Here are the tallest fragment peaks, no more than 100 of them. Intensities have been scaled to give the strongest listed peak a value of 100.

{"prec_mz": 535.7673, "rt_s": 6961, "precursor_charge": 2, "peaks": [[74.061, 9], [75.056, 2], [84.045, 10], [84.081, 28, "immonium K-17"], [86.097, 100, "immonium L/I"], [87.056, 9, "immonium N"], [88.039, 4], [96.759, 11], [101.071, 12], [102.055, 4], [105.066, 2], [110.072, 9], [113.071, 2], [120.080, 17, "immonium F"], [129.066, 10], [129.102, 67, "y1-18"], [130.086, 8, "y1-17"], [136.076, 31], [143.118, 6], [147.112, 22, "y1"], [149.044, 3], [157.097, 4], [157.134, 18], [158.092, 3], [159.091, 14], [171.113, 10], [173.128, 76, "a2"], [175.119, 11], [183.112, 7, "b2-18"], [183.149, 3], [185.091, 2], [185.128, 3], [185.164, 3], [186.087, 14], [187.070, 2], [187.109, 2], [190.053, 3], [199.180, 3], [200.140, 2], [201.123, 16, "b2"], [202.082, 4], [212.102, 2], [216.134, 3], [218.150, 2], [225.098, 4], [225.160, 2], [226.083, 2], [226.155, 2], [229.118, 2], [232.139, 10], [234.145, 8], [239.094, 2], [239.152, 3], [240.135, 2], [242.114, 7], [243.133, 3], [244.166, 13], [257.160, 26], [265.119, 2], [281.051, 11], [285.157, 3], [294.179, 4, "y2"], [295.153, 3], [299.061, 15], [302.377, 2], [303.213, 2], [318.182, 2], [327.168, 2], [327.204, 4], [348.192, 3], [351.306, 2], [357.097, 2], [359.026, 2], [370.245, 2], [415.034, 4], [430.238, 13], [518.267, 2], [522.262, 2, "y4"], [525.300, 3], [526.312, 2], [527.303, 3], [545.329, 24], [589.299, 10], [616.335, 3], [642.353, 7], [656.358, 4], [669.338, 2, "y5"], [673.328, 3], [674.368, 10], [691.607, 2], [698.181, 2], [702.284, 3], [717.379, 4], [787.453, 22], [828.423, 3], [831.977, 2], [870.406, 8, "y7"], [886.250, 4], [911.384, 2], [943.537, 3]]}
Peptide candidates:
1) SLSNFNNFK, probability 98%
Bond coverage: 5 of 8 | Stretches of unproven order: S1-L2, S3-N4
Likely interfering peptide: GAGVLEPTISK [z=2] - 129.07 -> b2; 186.09 -> b3; 234.15 -> y2; 285.16 -> b4; 545.33 -> y5; 674.37 -> y6; 787.45 -> y7; 943.54 -> y9

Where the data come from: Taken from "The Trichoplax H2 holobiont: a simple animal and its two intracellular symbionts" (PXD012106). The sample is from Trichoplax sp. H2. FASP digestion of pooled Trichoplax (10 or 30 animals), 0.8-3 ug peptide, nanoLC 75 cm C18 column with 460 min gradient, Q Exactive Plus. Protein digestion was performed with trypsin. Fragmentation = HCD.